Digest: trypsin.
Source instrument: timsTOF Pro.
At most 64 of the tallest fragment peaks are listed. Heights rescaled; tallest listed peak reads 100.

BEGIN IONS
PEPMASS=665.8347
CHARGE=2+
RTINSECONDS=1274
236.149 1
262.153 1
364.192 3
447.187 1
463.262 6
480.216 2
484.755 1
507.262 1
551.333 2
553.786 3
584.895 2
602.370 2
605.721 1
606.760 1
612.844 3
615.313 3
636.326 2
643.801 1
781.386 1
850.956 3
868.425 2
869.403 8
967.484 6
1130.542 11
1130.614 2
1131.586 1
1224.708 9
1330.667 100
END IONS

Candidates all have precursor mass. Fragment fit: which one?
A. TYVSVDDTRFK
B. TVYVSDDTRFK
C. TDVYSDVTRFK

It's B: TVYVSDDTRFK.

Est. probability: 99%
Fragment assignments:
364.192 b3
463.262 b4
551.333 y4
615.313 y10^2
781.386 y6
868.425 y7
967.484 y8
1130.542 y9
1330.667 precursor